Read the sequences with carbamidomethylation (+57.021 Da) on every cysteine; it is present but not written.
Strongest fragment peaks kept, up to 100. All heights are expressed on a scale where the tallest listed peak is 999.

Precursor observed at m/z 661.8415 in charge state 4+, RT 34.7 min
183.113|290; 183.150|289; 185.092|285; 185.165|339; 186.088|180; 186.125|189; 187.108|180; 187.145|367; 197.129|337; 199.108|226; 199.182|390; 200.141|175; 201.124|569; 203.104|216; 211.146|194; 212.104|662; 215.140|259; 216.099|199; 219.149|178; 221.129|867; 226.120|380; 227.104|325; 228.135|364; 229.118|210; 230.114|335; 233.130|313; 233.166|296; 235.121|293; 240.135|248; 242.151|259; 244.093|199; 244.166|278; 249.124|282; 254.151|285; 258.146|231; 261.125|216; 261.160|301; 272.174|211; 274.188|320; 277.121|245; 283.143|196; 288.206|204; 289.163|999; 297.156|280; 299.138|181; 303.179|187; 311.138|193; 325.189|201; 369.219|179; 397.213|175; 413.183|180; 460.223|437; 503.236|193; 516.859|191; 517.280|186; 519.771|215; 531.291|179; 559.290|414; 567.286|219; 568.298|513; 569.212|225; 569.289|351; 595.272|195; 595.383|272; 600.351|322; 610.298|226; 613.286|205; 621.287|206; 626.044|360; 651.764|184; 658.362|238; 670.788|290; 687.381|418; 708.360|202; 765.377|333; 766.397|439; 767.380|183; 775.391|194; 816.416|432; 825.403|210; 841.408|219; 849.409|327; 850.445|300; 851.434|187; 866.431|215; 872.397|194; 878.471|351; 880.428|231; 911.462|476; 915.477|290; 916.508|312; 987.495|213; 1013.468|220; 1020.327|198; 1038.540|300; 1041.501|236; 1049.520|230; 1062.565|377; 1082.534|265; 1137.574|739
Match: TFPNHYTIVTGLYPESHGIIDNR 90%
Bonds covered: 8 of 22 | Protein's organism: Cavia porcellus | Measured neutral mass: 2643.337 Da | Stretches of unproven order: T1-F2, P3-N4, Y6-Y13, P14-E15, S16-H17, G18-I19, I20-D21, N22-R23
Identified fragments: a2 (221.13), b2 (249.12), y2 (289.16), b5 2+ (299.14), b4 (460.22), y4 (517.28), y10 2+ (569.29), y6 (687.38), y8 (911.46), y10 (1137.57)

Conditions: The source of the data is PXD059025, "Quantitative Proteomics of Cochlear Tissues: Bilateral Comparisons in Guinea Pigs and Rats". Organisms in this study: Rattus norvegicus and Cavia porcellus. Proteolysis: trypsin. MS2 spectra: HCD, acquired on Q Exactive.